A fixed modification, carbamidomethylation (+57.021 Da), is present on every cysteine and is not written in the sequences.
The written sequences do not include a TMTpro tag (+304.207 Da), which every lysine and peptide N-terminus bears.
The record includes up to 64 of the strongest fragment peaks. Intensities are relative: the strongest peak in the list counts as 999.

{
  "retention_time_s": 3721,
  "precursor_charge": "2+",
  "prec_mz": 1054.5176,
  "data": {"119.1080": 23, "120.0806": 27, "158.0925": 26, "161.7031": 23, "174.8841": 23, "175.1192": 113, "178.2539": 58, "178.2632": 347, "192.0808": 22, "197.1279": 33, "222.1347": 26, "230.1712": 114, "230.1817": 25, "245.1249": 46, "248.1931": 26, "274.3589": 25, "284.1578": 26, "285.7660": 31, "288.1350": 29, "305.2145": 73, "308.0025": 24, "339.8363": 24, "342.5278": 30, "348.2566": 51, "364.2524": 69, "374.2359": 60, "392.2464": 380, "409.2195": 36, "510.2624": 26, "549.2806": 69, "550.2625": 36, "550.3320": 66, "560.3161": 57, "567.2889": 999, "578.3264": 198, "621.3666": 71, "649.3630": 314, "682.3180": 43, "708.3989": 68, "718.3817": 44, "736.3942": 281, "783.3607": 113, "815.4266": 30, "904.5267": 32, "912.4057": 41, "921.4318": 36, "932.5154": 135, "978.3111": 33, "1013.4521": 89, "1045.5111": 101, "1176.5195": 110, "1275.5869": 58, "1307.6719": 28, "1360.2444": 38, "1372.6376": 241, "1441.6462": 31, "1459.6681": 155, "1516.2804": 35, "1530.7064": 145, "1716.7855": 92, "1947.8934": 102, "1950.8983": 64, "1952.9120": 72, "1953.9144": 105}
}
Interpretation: SWASPVYTETDGTFSR, probability 99%
Modifications: only the fixed ones
Molecular formula: C88[13C]7H139N21[15N]2O31
Monoisotopic mass: 2107.0183 Da
Precursor mass error: +1.1 ppm
Explained intensity: 75%
From protein: LIM domain only 7 (Lmo7, A0AAQ4VMV9)
Marked peaks:
mz,ion
120.0806,immonium F
158.0925,y1-NH3
175.1192,y1
197.1279,PV internal
245.1249,y2-NH3
284.1578,SPV internal
305.2145,tag ion
364.2524,a1
392.2464,b1
409.2195,y3
510.2624,y4
549.2806,y5-H2O
550.2625,y5-NH3
550.3320,a2
560.3161,b2-H2O
567.2889,y5
578.3264,b2
621.3666,a3
649.3630,b3
682.3180,y6
708.3989,a4
718.3817,b4-H2O
736.3942,b4
783.3607,y7
904.5267,a6
912.4057,y8
932.5154,b6
1013.4521,y9
1045.5111,parent-H2O++
1176.5195,y10
1275.5869,y11
1372.6376,y12
1441.6462,y13-H2O
1459.6681,y13
1530.7064,y14
1716.7855,y15

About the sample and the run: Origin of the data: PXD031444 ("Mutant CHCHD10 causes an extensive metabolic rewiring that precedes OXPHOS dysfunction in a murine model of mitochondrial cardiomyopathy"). Sampled organism(s): Mus musculus. Recorded for this sample: material: heart. Proteolysis was carried out with trypsin. Fragmentation: HCD; instrument: Orbitrap Fusion Lumos.